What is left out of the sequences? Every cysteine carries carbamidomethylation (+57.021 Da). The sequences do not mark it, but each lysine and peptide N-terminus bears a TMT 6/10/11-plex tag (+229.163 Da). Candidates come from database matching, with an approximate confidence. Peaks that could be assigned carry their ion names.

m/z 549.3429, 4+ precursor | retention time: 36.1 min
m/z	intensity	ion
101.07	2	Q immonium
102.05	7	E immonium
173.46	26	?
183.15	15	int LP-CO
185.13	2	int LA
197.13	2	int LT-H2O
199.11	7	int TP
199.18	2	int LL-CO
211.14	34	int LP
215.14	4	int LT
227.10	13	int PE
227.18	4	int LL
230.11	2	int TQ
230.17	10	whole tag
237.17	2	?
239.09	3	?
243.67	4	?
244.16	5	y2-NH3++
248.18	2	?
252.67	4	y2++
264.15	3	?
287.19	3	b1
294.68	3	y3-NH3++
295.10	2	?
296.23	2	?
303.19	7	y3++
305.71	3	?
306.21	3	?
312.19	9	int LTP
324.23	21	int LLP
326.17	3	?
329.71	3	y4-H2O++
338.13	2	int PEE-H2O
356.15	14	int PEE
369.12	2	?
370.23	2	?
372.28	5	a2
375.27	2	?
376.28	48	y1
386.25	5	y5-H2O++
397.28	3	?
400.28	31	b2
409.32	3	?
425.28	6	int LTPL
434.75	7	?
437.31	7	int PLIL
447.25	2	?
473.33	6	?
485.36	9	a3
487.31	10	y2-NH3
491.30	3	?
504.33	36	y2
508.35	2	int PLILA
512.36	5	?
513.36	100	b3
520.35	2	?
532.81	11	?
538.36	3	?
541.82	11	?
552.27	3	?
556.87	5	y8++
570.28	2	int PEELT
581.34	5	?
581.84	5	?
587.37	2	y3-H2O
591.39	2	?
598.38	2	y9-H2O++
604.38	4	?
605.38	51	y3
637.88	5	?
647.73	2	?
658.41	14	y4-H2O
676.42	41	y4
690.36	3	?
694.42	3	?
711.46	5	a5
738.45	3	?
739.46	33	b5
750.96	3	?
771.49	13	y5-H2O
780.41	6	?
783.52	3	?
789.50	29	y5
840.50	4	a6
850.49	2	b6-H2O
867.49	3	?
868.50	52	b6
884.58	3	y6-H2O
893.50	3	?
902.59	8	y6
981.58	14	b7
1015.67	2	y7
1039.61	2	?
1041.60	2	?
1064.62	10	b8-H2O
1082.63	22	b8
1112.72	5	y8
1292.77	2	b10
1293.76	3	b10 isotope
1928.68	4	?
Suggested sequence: GLLPEELTPLILATQK (confident, 99%)
Mods: only the fixed ones
Elemental formula: C96[13C]8H178N20[15N]2O28
Monoisotopic mass: 2193.3390 Da
Matched intensity: 81%
Protein's organism: Homo sapiens

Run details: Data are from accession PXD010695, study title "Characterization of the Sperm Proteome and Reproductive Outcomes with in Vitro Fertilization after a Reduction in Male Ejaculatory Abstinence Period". The sample was prepared from Homo sapiens. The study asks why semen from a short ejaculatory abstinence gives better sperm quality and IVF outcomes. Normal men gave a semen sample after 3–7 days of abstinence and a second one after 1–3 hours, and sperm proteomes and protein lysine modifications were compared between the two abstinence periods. Sample conditions: material: sperm from semen; clinical group: normal. The sample was digested using trypsin. The instrument was Orbitrap Fusion, and the fragmentation method was HCD.